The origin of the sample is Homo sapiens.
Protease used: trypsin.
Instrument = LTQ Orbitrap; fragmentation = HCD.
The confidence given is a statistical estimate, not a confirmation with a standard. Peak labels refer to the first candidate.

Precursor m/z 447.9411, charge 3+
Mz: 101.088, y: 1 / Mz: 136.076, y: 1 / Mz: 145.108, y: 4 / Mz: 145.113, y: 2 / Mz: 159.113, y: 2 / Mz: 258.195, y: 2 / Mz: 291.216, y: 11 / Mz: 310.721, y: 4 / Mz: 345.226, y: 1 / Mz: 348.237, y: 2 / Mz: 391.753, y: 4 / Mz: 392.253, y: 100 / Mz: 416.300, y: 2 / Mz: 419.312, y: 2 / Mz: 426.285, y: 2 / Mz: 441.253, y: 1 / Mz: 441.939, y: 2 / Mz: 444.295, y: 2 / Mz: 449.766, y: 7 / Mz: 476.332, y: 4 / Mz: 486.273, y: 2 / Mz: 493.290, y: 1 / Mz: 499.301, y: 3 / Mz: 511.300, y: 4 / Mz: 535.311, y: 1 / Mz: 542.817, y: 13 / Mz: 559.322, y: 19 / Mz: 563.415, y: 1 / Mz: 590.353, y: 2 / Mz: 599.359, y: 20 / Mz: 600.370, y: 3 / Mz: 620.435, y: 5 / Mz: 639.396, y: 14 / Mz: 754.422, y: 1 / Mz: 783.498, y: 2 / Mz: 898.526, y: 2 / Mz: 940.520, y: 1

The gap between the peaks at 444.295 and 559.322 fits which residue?
Difference 115.027, in line with aspartate (D) (residue mass 115.027).

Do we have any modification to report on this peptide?
Yes. What should be reported: an iTRAQ 4-plex tag on the N-terminus, an iTRAQ 4-plex tag on K7 and an iTRAQ 4-plex tag on K8.

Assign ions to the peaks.
291.216: y1 +K(itraq4); 563.415: y2 +K(itraq4); 620.435: y3 +G; 310.721: y3 2+; 783.498: y4 +Y; 392.253: y4 2+; 898.526: y5 +D; 449.766: y5 2+; 499.301: y6 2+ +V; 542.817: y7 2+ +S; 258.195: b1 +(itraq4)-L; 345.226: b2 +S; 444.295: b3 +V; 559.322: b4 +D; 441.253: y5-NH3 2+; 426.285: b3-H2O; 416.300: a3; 441.939: precursor-H2O 3+; 493.290: YGK(itraq4) internal; 136.076: immonium Y

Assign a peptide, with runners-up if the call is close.
(itraq4)-LSVDYGK(itraq4)K(itraq4)
Match probability: 99%

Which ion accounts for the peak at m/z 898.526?
m/z 898.526 is y5: the last 5 residues (DYGKK), charge 1+.

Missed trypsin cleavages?
Yes; the enzyme missed 1, after K7.

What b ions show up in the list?
b1, b2, b3 and b4.

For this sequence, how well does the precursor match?
Calculated m/z 447.9416 implies an error of -1.1 ppm.